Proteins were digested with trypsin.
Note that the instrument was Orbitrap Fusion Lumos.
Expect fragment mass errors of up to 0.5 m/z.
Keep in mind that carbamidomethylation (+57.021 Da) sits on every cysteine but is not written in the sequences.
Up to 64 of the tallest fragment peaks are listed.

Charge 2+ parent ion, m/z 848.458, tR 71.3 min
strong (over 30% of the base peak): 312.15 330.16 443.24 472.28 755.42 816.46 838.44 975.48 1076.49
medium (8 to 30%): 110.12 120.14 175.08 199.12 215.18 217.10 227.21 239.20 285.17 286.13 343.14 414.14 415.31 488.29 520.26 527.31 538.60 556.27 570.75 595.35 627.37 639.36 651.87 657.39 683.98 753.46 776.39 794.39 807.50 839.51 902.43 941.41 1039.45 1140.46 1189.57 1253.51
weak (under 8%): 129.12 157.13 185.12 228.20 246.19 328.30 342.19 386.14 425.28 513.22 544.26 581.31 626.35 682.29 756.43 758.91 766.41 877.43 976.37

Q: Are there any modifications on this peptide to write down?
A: Reportable modification: yes; oxidation on M8.

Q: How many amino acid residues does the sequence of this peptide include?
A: Number of residues: 15.

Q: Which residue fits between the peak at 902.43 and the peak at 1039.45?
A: The gap is 137.02, which matches histidine (H), residue mass 137.06.

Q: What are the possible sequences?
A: DTLLLTHM[Oxidation]PADLLAR - 99%

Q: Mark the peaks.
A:
755.42,y7
312.15,b3-H2O
330.16,b3
443.24,b4
472.28,y4
1039.45,y9
902.43,y8
1140.46,y10
175.08,y1
217.10,b2
794.39,b7
520.26,y9++ or b9++
683.98,y12++
570.75,y10++
556.27,b5
657.39,b6
639.36,b6-H2O
110.12,imm. H
941.41,b8
627.37,y11++
199.12,b2-H2O
776.39,b7-H2O
1253.51,y11
157.13,y1-H2O
766.41,a7
756.43,y7 isotope
425.28,b4-H2O
246.19,y2
342.19,y3-NH3

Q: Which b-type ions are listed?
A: b2, b3, b4, b5, b6, b7 and b8.